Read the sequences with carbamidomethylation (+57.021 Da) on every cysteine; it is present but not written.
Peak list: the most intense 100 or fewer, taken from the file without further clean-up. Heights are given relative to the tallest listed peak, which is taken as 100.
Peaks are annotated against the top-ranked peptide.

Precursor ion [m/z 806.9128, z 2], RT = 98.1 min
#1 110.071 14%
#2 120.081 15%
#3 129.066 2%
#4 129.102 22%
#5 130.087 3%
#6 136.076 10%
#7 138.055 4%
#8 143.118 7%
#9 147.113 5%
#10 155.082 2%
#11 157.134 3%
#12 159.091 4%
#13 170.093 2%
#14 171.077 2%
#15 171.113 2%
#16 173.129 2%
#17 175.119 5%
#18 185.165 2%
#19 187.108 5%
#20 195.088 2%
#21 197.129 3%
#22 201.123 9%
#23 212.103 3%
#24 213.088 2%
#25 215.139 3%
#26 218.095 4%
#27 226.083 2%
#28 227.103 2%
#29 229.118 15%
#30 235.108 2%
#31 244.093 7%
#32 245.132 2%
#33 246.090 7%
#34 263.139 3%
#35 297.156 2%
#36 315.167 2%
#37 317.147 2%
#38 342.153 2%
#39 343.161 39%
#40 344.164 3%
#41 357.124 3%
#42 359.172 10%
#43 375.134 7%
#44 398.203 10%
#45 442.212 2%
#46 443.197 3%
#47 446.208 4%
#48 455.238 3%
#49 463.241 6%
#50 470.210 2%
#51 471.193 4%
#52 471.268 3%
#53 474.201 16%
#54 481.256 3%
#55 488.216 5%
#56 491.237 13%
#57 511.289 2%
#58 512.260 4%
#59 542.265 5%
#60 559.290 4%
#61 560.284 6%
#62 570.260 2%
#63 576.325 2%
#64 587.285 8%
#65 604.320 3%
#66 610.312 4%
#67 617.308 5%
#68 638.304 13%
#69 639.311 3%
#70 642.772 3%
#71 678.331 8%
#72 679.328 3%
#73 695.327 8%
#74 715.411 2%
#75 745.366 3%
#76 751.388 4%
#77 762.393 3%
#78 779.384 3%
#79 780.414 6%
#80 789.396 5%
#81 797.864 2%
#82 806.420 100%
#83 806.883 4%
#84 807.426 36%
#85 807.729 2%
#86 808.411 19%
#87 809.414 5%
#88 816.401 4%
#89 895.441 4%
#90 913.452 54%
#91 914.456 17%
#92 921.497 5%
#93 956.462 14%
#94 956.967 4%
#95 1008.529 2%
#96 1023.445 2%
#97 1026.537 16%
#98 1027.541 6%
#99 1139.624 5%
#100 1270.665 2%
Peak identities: 560.284 y5, 617.308 y6 +G, 745.366 y7 +Q, 816.401 y8 +A, 913.452 y9 +P, 1026.537 y10 +I, 1139.624 y11 +I, 1270.665 y12 +M, 229.118 b2 +VE, 343.161 b3 +N, 474.201 b4 +M, 587.285 b5 +I, 895.441 y9-18, 1008.529 y10-18, 570.260 b5-17, 201.123 a2, 315.167 a3, 446.208 a4, 559.290 a5, 143.118 int. GI-28, 171.113 int. GI, 195.088 int. GH, 218.095 int. NM-28, 226.083 int. EN-18, 244.093 int. EN, 245.132 int. MI, 246.090 int. NM, 297.156 int. PAQ, 357.124 int. ENM-18, 375.134 int. ENM, 455.238 int. HFGI, 488.216 int. ENMI, 491.237 int. PAQGH, 638.304 int. PAQGHF, 110.071 imm(H), 120.081 imm(F), 344.164 b3 isotope, 639.311 int. PAQGHF isotope, 914.456 y9 isotope, 1027.541 y10 isotope
Top candidate: VENMIIPAQGHFGIS
ID confidence: 99%
Mods: none; Chemical formula: C72H113N19O21S; Calculated monoisotopic mass: 1611.8079 Da; Bonds covered: 9 of 14; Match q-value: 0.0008; Source protein: Lectin, mannose binding 1 (LMAN1, F1ME46); Protein positions: 291-305; Organism: Bos taurus; Cleavage: one end was not made by the enzyme

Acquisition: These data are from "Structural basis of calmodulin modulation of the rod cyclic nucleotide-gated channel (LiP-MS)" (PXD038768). Taxonomy: Bos taurus. Rod outer segments in LiP buffer, calmodulin titration, 5 min proteinase K or water, boiled, deoxycholate, TCEP/iodoacetamide, trypsin/Lys-C, C18 cleanup; Easy-nLC 1200 C18 120 min gradient, Orbitrap Exploris 480, 41-window DIA; pooled DDA for library. Conditions of this sample: material: rod outer segment membranes. Digestion enzyme: trypsin. Spectra were recorded on Orbitrap Exploris 480 using HCD fragmentation.